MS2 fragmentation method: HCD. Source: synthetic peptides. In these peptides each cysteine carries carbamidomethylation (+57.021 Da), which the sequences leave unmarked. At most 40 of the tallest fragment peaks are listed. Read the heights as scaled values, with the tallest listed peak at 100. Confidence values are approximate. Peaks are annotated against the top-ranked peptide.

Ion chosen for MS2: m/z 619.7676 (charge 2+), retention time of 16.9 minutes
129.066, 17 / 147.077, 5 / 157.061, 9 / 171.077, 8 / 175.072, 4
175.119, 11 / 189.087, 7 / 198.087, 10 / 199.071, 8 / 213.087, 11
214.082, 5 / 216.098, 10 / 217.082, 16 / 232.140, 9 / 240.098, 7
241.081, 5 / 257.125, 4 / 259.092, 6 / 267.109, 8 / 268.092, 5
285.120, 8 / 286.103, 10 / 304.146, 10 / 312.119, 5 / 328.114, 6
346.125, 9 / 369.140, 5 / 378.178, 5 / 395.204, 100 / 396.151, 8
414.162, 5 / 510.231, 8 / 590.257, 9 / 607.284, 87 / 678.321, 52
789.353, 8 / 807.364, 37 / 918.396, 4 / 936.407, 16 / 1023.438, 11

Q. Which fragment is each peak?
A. 175.119 = y1+, 232.140 = y2+, 395.204 = y3+, 510.231 = y4+, 607.284 = y5+, 678.321 = y6+, 807.364 = y7+, 936.407 = y8+, 1023.438 = y9+, 129.066 = b2+, 216.098 = b3+, 378.178 = y3-NH3+, 590.257 = y5-NH3+, 789.353 = y7-H2O+, 918.396 = y8-H2O+, 198.087 = b3-H2O+, 285.120 = b4-H2O+, 414.162 = b5-H2O+, 147.077 = int SS-CO, 157.061 = int SS-H2O, 175.072 = int SS, 189.087 = int SE-CO, 199.071 = int SE-H2O, 213.087 = int PD, 217.082 = int SE, 241.081 = int EE-H2O, 259.092 = int EE, 328.114 = int SEE-H2O, 346.125 = int SEE

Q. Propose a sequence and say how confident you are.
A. {"AGSSEEAPDYGR": 0.99}

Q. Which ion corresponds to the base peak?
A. m/z 395.204 is identified as y3+, representing the last 3 residues (YGR), charge 1+.

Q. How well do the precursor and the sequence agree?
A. Expected m/z 619.7678; deviation -0.4 ppm.

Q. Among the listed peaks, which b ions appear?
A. b2 and b3.